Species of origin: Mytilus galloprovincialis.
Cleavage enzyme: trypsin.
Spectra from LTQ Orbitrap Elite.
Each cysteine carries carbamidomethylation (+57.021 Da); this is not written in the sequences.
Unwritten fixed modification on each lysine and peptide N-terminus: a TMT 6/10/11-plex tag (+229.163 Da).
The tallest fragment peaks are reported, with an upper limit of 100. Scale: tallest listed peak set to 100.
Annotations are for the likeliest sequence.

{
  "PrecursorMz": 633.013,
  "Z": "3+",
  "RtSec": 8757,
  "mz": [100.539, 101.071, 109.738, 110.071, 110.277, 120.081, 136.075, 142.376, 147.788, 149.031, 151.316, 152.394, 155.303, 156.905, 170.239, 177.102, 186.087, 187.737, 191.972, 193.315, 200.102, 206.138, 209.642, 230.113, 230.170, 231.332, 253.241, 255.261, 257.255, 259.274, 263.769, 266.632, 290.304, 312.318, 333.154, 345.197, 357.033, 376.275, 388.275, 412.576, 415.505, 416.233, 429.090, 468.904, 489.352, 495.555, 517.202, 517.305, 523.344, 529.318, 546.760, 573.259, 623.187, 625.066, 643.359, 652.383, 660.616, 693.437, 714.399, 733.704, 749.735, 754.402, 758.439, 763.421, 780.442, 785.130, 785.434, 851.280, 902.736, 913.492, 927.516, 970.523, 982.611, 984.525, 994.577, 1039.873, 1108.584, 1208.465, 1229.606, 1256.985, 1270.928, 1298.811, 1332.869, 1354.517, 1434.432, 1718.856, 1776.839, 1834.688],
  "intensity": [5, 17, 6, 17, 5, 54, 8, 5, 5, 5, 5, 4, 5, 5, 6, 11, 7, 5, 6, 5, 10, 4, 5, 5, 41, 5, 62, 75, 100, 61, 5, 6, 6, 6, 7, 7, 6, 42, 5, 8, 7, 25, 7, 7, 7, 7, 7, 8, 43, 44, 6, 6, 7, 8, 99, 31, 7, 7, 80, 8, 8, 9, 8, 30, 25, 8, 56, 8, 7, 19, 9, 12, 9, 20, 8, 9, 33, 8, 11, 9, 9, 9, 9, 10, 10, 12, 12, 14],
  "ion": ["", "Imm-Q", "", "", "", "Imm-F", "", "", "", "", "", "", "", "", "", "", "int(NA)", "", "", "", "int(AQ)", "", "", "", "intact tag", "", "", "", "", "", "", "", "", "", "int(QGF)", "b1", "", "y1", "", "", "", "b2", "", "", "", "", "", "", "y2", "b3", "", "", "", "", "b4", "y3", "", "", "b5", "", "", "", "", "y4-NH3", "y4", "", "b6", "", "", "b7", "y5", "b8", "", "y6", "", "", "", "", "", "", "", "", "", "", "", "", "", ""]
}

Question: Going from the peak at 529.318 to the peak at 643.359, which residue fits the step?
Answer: The gap amounts to 114.041; the matching residue is asparagine (N) at residue mass 114.043.

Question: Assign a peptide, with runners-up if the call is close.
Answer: DALNAAQGFQEFK
Confidence: 99%

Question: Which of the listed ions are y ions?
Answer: y1, y2, y3, y4, y5 and y6.